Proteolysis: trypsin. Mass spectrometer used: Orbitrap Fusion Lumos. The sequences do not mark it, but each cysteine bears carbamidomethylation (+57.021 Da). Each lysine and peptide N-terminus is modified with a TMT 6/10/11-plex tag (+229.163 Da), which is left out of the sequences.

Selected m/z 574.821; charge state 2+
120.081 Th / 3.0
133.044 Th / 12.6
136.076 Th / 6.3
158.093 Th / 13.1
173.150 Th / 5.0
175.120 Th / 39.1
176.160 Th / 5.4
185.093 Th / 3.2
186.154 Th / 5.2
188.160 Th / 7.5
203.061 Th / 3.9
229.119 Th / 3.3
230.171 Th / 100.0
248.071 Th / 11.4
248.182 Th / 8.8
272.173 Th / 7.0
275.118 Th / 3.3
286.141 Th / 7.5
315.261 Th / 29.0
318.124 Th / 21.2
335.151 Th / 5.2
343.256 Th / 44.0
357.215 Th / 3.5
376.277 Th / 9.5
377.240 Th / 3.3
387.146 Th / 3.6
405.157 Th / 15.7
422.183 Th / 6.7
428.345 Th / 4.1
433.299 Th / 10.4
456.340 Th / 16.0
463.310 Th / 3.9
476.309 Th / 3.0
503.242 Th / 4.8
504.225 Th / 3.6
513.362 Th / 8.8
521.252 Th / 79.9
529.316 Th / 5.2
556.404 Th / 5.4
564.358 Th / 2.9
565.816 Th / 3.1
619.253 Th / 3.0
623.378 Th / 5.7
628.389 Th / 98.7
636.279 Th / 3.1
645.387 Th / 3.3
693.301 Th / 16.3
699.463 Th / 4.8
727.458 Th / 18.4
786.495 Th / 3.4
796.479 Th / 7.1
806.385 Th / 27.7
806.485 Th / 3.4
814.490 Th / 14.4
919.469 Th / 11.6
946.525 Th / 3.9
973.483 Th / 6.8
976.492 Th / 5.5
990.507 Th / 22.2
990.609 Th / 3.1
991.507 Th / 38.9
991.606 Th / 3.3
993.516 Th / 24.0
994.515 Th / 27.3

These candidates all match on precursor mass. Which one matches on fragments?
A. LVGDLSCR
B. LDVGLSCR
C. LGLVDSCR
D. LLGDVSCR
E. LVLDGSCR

D fits best. Count of matched b and y ions: 7 for A, 7 for B, 9 for C, 13 for D and 7 for E.

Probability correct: 99%
Peak labels: 133.04 (immonium C(cam)), 158.09 (y1-NH3), 175.12 (y1), 230.17 (tag ion), 248.07 (internal SC), 286.14 (internal LGD), 315.26 (a1), 318.12 (y2-NH3), 335.15 (y2), 343.26 (b1), 405.16 (y3-NH3), 422.18 (y3), 428.35 (a2), 456.34 (b2), 503.24 (y4-H2O), 504.23 (y4-NH3), 513.36 (b3), 521.25 (y4), 565.82 (precursor-H2O++), 619.25 (y5-NH3), 628.39 (b4), 636.28 (y5), 693.30 (y6), 699.46 (a5), 727.46 (b5), 786.50 (a6), 796.48 (b6-H2O), 806.39 (y7), 814.49 (b6)